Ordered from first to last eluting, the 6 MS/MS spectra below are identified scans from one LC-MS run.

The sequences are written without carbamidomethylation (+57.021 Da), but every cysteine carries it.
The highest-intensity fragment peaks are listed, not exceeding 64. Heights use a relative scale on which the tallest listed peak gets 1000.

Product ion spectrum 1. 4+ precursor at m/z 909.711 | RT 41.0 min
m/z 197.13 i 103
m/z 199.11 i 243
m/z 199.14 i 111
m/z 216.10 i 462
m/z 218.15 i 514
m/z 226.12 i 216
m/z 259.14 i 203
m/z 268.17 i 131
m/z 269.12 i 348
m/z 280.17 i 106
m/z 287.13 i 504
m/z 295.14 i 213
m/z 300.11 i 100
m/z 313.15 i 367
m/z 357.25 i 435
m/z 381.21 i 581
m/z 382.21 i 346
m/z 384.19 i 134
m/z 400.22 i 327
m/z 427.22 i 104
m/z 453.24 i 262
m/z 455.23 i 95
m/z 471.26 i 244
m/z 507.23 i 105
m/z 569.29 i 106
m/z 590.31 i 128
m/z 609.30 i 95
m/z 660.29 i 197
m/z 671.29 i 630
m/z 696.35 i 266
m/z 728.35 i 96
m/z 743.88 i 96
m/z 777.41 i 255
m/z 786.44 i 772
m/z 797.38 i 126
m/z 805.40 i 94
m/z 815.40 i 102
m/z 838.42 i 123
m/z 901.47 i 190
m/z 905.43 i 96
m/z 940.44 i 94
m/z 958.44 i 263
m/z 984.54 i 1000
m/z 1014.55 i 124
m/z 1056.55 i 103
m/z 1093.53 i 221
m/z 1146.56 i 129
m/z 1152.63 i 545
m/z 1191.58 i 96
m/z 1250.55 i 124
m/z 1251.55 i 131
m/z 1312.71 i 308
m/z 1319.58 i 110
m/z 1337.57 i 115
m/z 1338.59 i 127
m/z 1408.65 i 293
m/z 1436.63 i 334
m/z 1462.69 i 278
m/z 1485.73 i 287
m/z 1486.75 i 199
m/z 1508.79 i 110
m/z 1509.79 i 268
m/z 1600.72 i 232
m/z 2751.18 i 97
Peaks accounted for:
197.13  int(PV)
199.11  int(PT)
216.10  b3
218.15  y2
259.14  a4
269.12  b4-H2O
287.13  b4
295.14  int(PSQ-H2O)
313.15  int(PSQ)
382.21  b5-H2O
384.19  int(PSQA)
400.22  b5
453.24  b6-H2O
455.23  int(PSQAA)
471.26  b6
569.29  int(PVTEAA)
590.31  y6
728.35  b9-H2O
786.44  y8
984.54  y10
1152.63  y12
1485.73  y32-H2O²⁺
1508.79  y16
1509.79  y16 13C
Sequences that fit: {"SAGALASSTSPSQAATAVSAPSHSPATSPAPTPVTEAAAK as its M+3 isotope": "90%"}
Protein: Uncharacterized protein (LMXM_09_0870, E9AMT8) | Species: Leishmania mexicana | Neutral mass: 3634.815 Da (M+3 peak) | Residues the ladder does not order: S1-G3, S7-S24, P25-S28, P29-A30, P31-T32, P33-V34, T35-A38, A39-K40

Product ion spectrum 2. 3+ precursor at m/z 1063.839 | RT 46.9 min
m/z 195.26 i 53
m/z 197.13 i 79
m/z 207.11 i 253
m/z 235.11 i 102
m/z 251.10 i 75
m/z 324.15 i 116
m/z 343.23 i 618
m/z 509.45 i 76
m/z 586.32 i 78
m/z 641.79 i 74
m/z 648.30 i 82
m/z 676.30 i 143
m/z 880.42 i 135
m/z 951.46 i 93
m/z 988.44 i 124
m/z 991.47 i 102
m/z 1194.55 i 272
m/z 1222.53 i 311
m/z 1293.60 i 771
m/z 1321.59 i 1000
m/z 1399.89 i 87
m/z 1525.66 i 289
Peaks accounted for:
197.13  int(VP)
207.11  a2
235.11  b2
324.15  int(PPE)
343.23  y3
586.32  y5
880.42  y7
951.46  y8
991.47  b10
1222.53  b12
1293.60  b25-NH3²⁺
1321.59  b13
Sequences that fit: {"SFVNSAGRGDCAVPPESAGHLQAYMQDPVK as its M+1 isotope": "90%"}
Protein: DUF4139 domain-containing protein (LMXM_29_0930, E9B0M2) | Species: Leishmania mexicana | Neutral mass: 3188.495 Da (M+1 peak) | Residues the ladder does not order: S1-F2, V3-D10, C11-A12, P14-Q22, Y24-M25, Q26-D27, P28-K30

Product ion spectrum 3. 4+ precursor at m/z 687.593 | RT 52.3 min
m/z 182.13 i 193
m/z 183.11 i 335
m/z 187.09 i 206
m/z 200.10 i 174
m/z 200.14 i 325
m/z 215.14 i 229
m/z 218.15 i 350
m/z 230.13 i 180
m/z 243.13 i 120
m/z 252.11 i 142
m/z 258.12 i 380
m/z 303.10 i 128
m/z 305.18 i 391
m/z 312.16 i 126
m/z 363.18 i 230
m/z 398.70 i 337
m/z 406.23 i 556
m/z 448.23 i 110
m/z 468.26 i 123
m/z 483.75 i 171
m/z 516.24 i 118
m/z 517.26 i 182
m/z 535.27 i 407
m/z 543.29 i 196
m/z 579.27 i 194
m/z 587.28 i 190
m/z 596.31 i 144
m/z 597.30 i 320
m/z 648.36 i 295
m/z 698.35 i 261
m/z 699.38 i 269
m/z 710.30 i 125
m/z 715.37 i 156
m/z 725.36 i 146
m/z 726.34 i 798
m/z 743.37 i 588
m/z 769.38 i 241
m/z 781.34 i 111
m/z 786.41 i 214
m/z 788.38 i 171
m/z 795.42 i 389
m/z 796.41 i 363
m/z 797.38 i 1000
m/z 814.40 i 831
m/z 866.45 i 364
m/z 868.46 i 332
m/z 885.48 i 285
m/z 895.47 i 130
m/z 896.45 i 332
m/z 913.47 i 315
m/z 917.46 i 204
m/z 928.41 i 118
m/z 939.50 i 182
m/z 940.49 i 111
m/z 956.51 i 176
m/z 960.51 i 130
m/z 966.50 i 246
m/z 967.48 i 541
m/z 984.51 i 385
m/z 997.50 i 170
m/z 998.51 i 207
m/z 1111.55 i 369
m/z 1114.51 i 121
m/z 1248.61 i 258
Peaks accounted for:
200.10  int(AQ)
200.14  a2
215.14  int(IE-CO)
218.15  y2
230.13  int(AW-CO)
243.13  int(IE)
252.11  int(HN)
258.12  int(AW)
305.18  y3
312.16  b3-NH3
363.18  b6-H2O²⁺
398.70  b7-H2O²⁺
406.23  y4
448.23  b8-H2O²⁺
468.26  b4-NH3
483.75  b9-H2O²⁺
516.24  int(TREE)
517.26  y5-H2O
535.27  y5
596.31  b5-H2O
597.30  b5-NH3
648.36  y6
715.37  a6
725.36  b6-H2O
726.34  b6-NH3
743.37  b6
786.41  a7
788.38  y14²⁺
795.42  y7
797.38  b7-NH3
814.40  b7
866.45  y8
885.48  a8
895.47  b8-H2O
896.45  b8-NH3
913.47  b8
956.51  a9
966.50  b9-H2O
967.48  b9-NH3
984.51  b9
997.50  y9
1111.55  y10
1248.61  y11
Sequences that fit: {"QVTREEAVAWAQQHNMAFIETSAK as its M+2 isotope": "99%"}
Protein: Rab1 small GTP-binding protein (LMXM_10_1160, E9ANC6) | Species: Leishmania mexicana | Neutral mass: 2746.343 Da (M+2 peak) | Residues the ladder does not order: Q1-E6, A11-Q13, A23-K24

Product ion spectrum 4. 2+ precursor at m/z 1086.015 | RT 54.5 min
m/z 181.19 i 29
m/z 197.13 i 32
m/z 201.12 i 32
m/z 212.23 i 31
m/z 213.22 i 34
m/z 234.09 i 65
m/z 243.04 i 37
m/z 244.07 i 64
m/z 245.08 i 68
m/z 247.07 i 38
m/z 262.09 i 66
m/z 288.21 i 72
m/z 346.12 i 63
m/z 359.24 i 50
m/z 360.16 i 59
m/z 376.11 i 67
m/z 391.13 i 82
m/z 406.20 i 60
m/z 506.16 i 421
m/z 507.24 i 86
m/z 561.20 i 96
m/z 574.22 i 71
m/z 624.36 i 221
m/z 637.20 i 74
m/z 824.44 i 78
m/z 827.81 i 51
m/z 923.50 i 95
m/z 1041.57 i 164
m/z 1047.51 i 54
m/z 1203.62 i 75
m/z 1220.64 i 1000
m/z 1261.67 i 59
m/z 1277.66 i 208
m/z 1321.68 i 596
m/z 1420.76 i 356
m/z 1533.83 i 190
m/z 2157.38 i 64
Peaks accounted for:
201.12  int(VT)
234.09  a2
244.07  b2-H2O
245.08  int(ED)
247.07  int(DM)
262.09  b2
288.21  y2
346.12  int(TED)
359.24  y3
360.16  int(DML)
376.11  int(EDM)
391.13  b3
506.16  b4
624.36  y5
637.20  b5
824.44  y7
923.50  y8
1203.62  y11-NH3
1220.64  y11
1321.68  y12
1420.76  y13
1533.83  y14
Sequences that fit: {"CTEDMLVTPAEVAEQHALR as its M+1 isotope": "99%"}
Protein: Paraflagellar rod protein (LMXM_07_0310, E9AL41) | Species: Leishmania mexicana | Neutral mass: 2170.015 Da (M+1 peak) | Residues the ladder does not order: C1-T2, P9-E11, A13-E14, Q15-H16, L18-R19

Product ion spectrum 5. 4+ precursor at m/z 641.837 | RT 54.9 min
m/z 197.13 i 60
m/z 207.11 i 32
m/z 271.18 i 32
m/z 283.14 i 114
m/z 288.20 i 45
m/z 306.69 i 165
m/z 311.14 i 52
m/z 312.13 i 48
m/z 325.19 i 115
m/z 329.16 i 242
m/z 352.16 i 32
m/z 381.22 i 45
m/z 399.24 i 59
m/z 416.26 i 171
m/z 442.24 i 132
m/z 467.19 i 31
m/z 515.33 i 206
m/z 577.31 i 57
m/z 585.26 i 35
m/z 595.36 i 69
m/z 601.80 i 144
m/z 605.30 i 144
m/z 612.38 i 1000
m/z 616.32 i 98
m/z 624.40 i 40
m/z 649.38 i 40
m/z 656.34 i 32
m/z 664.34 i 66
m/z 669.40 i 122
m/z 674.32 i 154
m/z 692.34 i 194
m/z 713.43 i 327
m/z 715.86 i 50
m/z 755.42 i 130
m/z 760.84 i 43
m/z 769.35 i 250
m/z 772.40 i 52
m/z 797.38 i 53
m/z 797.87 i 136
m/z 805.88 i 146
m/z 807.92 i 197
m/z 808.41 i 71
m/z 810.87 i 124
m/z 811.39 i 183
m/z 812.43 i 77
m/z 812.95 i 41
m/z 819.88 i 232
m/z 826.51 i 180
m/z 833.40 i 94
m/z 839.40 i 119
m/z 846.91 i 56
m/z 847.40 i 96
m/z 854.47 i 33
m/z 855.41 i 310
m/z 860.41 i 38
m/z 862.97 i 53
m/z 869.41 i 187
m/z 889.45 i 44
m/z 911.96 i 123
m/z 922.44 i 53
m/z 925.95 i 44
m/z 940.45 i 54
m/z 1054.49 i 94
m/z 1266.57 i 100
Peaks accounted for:
197.13  int(PV)
271.18  y2-NH3
288.20  y2
306.69  y5²⁺
312.13  b3-NH3
325.19  int(PVQ)
329.16  b3
399.24  y3-NH3
416.26  y3
442.24  b4
515.33  y4
577.31  a5
585.26  int(PDRDT)
595.36  y5-NH3
605.30  b5
612.38  y5
649.38  y11²⁺
664.34  a6
674.32  b6-H2O
692.34  b6
713.43  y6
755.42  y13²⁺
760.84  b13-NH3²⁺
769.35  b13²⁺
810.87  b14-H2O²⁺
819.88  b14²⁺
826.51  y7
839.40  b7
860.41  b15-H2O²⁺
862.97  y15²⁺
869.41  b15²⁺
922.44  b8-H2O
925.95  b16²⁺
940.45  b8
1054.49  b9
1266.57  b11
Sequences that fit: {"RGDLYSFTNPDRDTVITPVQLR as its M+1 isotope": "99%"}
Protein: EF-hand domain-containing protein (LMXM_08_1120, E9AMI2) | Species: Leishmania mexicana | Neutral mass: 2563.319 Da (M+1 peak) | Residues the ladder does not order: R1-D3, P10-D11, R12-D13, L21-R22

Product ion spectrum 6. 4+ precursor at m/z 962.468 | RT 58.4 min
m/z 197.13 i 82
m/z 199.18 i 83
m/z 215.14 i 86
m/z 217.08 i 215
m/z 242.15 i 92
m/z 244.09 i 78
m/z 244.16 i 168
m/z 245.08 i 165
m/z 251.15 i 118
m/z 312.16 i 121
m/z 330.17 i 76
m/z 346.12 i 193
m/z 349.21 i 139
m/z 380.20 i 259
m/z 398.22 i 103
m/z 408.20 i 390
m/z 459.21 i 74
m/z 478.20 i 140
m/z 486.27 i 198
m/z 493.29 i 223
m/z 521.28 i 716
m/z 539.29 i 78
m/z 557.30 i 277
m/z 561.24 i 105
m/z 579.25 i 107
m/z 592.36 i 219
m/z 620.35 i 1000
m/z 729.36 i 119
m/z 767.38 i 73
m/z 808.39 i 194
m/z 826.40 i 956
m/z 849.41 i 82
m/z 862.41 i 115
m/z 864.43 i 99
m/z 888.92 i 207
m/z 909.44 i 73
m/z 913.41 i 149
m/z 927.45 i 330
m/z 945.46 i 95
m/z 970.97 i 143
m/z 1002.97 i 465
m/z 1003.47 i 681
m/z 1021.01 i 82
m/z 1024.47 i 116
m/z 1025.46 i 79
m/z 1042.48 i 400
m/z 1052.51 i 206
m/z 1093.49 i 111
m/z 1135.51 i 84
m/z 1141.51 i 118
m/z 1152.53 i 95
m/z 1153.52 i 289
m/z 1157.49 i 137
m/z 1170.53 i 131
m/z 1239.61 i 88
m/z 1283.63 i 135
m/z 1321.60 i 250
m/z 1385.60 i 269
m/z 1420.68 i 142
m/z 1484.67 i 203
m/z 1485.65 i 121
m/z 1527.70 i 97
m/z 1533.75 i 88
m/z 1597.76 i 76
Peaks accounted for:
197.13  int(VP)
215.14  int(LT)
217.08  int(TD)
242.15  int(LQ)
244.09  int(QD)
245.08  int(DE)
251.15  int(HL)
312.16  int(LTD-H2O)
330.17  int(LTD)
346.12  int(TDE)
349.21  y3
380.20  a5
408.20  b5
459.21  int(LTDE)
478.20  int(PGDAH)
486.27  y4
493.29  a6
521.28  b6
539.29  y5-H2O
557.30  y5
579.25  int(PGDAHT)
592.36  a7
620.35  b7
729.36  y7
808.39  y8-H2O
826.40  y8
862.41  y16-H2O²⁺
888.92  b17²⁺
909.44  y9-H2O
927.45  y9
945.46  b18²⁺
1002.97  b19²⁺
1003.47  b19²⁺ 13C
1024.47  y10-H2O
1025.46  y10-NH3
1042.48  y10
1052.51  b20²⁺
1152.53  y11-H2O
1153.52  y11-NH3
1170.53  y11
1283.63  y12
1527.70  y14
Sequences that fit: {"AAAGHLVPM[Oxidation]PSRNVDEDIDVLTDELQDTPGDAHTTK as its M+2 isotope": "99%"}
Protein: Leucine rich repeat protein (LMXM_28_1990, E9B018) | Species: Leishmania mexicana | Neutral mass: 3845.843 Da (M+2 peak) | Residues the ladder does not order: A1-H5, P8-D17, L21-T22, D23-E24, G30-D31, T34-K36

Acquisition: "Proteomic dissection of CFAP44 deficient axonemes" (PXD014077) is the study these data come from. Species: Leishmania mexicana MHOM/GT/2001/U1103. The study asks how loss of the axonemal protein CFAP44 changes the protein composition of the Leishmania mexicana flagellar axoneme. Flagellar skeletons were purified from CFAP44 knockout promastigotes and the parental Cas9 T7 line and compared by label-free quantitative proteomics. Recorded for this sample: strain: MHOM/GT/2001/U1103 Cas9 T7; material: flagellar skeletons (axonemes) of promastigotes; genotype: parental (Cas9 T7); extract: detergent- and salt-insoluble flagellar skeleton fraction. Proteins were proteolysed with trypsin. The instrument in this experiment was Q Exactive; ions were fragmented by HCD.